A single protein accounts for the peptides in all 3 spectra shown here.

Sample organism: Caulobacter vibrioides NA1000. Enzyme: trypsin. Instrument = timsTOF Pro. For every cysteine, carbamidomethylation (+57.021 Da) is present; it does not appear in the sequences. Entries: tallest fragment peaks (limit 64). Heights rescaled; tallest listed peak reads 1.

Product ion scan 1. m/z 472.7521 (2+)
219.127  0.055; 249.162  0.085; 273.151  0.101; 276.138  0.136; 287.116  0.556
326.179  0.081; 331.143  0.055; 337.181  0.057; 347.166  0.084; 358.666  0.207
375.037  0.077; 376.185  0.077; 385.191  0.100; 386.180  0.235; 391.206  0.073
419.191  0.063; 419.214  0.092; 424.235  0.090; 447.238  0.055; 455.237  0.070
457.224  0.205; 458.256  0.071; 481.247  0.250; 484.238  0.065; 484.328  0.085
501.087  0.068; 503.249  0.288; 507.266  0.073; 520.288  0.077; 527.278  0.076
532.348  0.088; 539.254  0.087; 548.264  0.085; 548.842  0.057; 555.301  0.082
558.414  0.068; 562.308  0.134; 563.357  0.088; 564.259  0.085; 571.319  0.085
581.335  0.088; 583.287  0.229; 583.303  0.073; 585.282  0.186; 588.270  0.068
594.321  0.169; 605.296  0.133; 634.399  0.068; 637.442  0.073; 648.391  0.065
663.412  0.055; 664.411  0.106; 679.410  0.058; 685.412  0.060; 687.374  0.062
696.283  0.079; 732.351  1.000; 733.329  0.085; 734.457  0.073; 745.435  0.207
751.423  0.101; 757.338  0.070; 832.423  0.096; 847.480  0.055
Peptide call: LVFQAVHM
How sure: 0.99
Other contenders: none
Peak identities: y2 287.116; y4 457.224; y5 585.282; y6 732.351

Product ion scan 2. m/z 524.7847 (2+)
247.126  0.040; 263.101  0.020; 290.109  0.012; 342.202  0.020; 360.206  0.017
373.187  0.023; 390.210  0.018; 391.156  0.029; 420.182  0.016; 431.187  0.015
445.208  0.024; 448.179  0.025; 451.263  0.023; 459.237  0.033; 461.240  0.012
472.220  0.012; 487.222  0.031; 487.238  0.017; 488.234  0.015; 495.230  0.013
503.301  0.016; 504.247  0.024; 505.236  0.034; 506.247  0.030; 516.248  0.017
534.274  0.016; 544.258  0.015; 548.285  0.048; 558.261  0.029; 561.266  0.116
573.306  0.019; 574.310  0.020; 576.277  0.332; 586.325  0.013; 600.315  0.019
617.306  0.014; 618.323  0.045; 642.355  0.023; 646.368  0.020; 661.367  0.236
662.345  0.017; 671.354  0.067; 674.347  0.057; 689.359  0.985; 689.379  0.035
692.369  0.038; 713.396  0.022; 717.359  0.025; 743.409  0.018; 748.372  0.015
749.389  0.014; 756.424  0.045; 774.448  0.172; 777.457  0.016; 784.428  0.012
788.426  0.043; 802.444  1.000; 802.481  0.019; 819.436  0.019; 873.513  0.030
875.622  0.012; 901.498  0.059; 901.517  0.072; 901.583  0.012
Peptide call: KGGFDAIIVE
How sure: 0.99
Other contenders: none
Peak identities: y2 247.126; FD internal 263.101; y3-H2O 342.202; y3 360.206; b4-NH3 373.187; b4 390.210; b9++ 451.263; b5-H2O 487.238; b5 505.236; b6-H2O 558.261; b6 576.277; a7 661.367; b7-H2O 671.354; b7 689.359; a8 774.448; b8-H2O 784.428; y7-H2O 788.426; b8 802.444; a9 873.513; b9 901.517

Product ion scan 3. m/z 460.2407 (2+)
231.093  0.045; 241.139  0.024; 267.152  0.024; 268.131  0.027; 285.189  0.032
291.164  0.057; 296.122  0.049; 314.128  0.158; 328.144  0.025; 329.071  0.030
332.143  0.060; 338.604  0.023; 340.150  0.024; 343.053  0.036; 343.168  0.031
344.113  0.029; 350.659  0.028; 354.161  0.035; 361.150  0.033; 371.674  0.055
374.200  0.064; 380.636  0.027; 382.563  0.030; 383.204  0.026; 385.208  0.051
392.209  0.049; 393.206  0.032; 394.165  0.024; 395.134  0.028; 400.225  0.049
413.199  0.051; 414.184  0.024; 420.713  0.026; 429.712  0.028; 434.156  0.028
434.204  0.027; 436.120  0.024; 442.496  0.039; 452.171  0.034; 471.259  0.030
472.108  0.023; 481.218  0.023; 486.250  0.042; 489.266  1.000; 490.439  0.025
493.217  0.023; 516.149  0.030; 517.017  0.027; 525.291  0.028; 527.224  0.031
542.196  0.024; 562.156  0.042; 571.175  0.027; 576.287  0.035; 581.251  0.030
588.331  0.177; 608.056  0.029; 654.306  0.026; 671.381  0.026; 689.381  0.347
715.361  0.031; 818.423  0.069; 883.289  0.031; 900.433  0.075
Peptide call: TQ(+0.98)TVPTSGK
How sure: 0.99
Other contenders: none
Peak identities: b2 231.093; y3 291.164; b3-H2O 314.128; b3 332.143; y4-H2O 374.200; VPTS internal 385.208; y4 392.209; b4-H2O 413.199; b4-NH3 414.184; y5-H2O 471.259; y5 489.266; y6 588.331; y7-H2O 671.381; y7 689.381; y8 818.423

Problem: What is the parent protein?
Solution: Low-affinity zinc transport protein (CCNA_00323, A0A0H3C3B1).

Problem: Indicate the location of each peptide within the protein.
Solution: TQTVPTSGK (2-10), KGGFDAIIVE (91-100), LVFQAVHM (317-324).

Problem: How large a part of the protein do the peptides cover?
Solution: 27 of 365 residues, which is 7%.